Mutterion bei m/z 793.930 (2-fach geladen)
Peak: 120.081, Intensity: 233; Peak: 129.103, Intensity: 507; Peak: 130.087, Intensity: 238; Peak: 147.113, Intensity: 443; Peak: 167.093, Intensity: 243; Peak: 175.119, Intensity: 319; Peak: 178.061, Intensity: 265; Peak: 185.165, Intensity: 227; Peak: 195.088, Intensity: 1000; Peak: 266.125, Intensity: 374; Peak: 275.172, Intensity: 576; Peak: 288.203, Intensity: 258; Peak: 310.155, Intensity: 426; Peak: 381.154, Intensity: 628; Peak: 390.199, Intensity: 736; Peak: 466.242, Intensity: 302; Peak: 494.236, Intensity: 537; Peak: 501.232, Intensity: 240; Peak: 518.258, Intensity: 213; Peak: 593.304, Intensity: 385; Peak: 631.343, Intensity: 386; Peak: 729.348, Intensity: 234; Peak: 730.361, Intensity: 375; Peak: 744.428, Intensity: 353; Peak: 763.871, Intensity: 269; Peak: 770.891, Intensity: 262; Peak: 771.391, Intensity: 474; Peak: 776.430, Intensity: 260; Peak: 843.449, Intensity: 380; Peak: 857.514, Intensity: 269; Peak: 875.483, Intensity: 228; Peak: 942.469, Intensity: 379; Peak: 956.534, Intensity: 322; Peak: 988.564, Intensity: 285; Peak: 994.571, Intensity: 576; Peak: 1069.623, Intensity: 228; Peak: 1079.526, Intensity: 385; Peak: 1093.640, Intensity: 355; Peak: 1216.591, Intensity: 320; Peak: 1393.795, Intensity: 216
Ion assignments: [(147.113, "y1 +K"), (275.172, "y3 +GA"), (390.199, "y4 +N(+0.98)"), (518.258, "y5 +Q"), (631.343, "y6 +L"), (744.428, "y7 +L"), (857.514, "y8 +L"), (994.571, "y9 +H"), (1093.640, "y10 +V"), (195.088, "b2 +GH"), (266.125, "b3 +A"), (381.154, "b4 +D"), (494.236, "b5 +I"), (593.304, "b6 +V"), (730.361, "b7 +H"), (843.449, "b8 +L"), (956.534, "b9 +L"), (1069.623, "b10 +L"), (129.103, "y1-H2O"), (130.087, "y1-NH3"), (501.232, "y5-NH3"), (167.093, "a2"), (466.242, "a5")]
Candidate sequences:
- GHADIVHLLLQN(+0.98)GAK: fairly confident, 90%
Chemical formula: C70H115N21O21
Calculated monoisotopic mass: 1585.8576 Da
Matched intensity: 66%
Bonds covered: 12 of 14
Observed mass: 1585.845 Da
Order not fixed by the main ion series: G1-H2, G13-A14

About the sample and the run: The sample comes from Homo sapiens. Sample details: run type: fraction series; strain: HEK293; material: cells; dose: 250 µg peptide; fraction: 05. Enzyme used for proteolysis: trypsin. Fragmentation = HCD.